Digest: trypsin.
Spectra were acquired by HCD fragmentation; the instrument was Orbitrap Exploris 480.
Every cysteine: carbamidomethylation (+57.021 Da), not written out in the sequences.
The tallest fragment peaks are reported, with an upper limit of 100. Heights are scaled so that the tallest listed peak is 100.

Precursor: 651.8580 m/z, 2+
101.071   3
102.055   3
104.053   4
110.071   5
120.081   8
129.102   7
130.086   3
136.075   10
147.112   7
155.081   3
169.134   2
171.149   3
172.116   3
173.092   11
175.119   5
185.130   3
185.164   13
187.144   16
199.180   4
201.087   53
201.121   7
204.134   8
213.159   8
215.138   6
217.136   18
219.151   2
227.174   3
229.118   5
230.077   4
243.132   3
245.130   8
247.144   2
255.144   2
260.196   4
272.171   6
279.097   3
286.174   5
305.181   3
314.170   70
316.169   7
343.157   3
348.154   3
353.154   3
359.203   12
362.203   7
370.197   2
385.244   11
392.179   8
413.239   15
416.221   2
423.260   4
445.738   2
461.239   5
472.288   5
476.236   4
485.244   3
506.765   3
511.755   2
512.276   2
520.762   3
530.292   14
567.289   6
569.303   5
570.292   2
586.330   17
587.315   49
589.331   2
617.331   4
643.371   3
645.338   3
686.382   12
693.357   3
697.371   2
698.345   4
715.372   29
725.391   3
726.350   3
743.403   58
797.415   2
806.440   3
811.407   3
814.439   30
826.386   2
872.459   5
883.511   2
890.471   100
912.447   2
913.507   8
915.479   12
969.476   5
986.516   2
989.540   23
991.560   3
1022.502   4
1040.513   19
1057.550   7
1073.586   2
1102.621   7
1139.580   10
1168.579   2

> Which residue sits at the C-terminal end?
Residue: lysine (K).

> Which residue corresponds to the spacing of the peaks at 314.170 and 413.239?
Measured gap 99.069 versus residue mass 99.068: a match to valine (V).

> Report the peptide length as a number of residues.
The peptide is 14 residues long.

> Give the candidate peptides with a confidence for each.
AELVFGVGPAGTGK (confidence 0.99)

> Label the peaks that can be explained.
y1 147.112
y2 204.134
y3 305.181
y4 362.203
y6 530.292
y7 587.315
y8 686.382
y9 743.403
y10 890.471
y10^2+ 445.738
y11 989.540
y12 1102.621
b2 201.087
b3 314.170
b4 413.239
b6 617.331
y1-H2O 129.102
y1-NH3 130.086
y6-H2O 512.276
y7-H2O 569.303
y7-NH3 570.292
y9-H2O 725.391
y10-H2O 872.459
a2 173.092
a3 286.174
a4 385.244
a6 589.331
internal GP 155.081
internal LV-CO 185.164
internal LV 213.159
internal VF-CO 219.151
internal EL 243.132
internal VF 247.144
immonium E 102.055
immonium F 120.081
Probably mixed in: TIGGHTPFTGAVVENLSPR, 3+, precursor 651.68. Ions: y1 175.119, b2 215.138, y2 272.171, y3 359.203, y4 472.288, b6 567.289, y5 586.330, y6 715.372, b8 811.407, y7 814.439, y8 913.507, b10 969.476, b11 1040.513, b12 1139.580